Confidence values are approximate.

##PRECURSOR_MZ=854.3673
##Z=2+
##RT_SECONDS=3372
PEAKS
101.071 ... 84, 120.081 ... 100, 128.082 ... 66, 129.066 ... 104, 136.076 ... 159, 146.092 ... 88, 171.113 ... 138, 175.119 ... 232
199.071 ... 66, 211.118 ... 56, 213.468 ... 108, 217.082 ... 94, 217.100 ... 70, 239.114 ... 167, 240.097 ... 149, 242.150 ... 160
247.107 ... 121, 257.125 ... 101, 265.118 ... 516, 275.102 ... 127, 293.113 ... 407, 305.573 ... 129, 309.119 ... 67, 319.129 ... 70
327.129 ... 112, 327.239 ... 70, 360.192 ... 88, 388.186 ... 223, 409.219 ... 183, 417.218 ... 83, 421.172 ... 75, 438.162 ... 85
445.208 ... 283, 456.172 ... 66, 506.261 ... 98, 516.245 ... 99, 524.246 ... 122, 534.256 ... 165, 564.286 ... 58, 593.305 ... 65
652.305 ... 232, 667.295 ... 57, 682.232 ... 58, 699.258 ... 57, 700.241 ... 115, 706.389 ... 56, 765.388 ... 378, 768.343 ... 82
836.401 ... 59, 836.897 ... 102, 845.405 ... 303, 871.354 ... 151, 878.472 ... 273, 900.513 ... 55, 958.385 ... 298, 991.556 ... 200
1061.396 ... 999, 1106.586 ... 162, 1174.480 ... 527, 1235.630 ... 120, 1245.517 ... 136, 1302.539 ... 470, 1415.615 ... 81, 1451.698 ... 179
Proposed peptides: {"EYLGAICSCTCFGGQR": 0.99}
Elemental formula: C71H110N20O23S3; Theoretical neutral mass: 1706.7215 Da; Matched intensity: 57%; Backbone bonds with an ion: 12 of 15; Protein: Fibronectin (Fn1, P11276); Residues: 2401-2416; Species: Mus musculus; Precursor neutral mass: 1706.720 Da
Fragment annotation:
  101.071 Q immonium
  120.081 F immonium
  129.066 int(GA)
  136.076 Y immonium
  171.113 int(LG)
  175.119 y1
  217.100 int(IC)
  242.150 int(LGA)
  265.118 a2
  275.102 b2-18
  293.113 b2
  388.186 b3-18
  417.218 y4
  445.208 b4-18
  506.261 a5
  516.245 b5-18
  534.256 b5
  564.286 y5
  667.295 y6
  768.343 y7
  871.354 y8
  958.385 y9
  1061.396 y10
  1174.480 y11
  1245.517 y12
  1302.539 y13
  1415.615 y14

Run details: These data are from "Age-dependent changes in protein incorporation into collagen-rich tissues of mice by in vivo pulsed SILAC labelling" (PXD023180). The sample under study is from Mus musculus. Sample conditions: treatment: pulsed SILAC heavy lysine diet. Protease: trypsin. Fragment ions were generated by HCD.